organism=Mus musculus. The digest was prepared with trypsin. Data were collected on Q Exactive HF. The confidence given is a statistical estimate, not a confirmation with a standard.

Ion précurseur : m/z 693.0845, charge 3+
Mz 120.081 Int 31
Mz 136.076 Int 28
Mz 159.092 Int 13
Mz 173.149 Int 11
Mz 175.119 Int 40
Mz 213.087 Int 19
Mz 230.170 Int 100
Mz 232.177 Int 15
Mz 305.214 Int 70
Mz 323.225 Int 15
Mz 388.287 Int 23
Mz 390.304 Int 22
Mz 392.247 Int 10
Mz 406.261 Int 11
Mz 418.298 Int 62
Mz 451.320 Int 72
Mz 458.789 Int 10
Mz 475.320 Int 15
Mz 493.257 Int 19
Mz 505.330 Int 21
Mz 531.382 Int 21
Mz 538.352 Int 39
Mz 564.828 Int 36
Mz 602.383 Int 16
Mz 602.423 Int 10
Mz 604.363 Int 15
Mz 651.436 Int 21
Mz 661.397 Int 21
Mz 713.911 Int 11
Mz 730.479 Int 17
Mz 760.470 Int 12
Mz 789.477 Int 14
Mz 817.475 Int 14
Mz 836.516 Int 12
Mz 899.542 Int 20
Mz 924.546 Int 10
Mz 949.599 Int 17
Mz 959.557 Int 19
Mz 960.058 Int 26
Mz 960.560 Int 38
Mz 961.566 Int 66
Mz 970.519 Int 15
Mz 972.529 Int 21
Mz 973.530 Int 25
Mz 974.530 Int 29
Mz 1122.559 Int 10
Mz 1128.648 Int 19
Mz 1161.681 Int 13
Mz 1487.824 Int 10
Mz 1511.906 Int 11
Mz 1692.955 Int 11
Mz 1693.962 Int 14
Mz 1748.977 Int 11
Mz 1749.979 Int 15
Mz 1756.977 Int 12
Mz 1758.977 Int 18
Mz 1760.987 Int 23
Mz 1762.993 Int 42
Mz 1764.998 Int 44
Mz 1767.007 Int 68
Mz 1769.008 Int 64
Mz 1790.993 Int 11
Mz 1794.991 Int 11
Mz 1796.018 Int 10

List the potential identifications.
(tmtpro)-LGWVRPDLGQLSK(tmtpro) (99%)

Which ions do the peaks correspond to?
451.320 y(1) +K(tmtpro), 538.352 y(2) +S, 651.436 y(3) +L, 836.516 y(5) +GQ, 949.599 y(6) +L, 1161.681 y(8) +PD, 418.298 b(1) +(tmtpro)-L, 475.320 b(2) +G, 661.397 b(3) +W, 760.470 b(4) +V, 458.789 b(5)^2 +R, 1128.648 b(7) +PD, 564.828 b(7)^2, 713.911 b(10)^2 +LGQ, 899.542 b(5)-NH3, 390.304 a(1), 159.092 imm W, 305.214 tag ion

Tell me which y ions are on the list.
y1, y2, y3, y5, y6 and y8.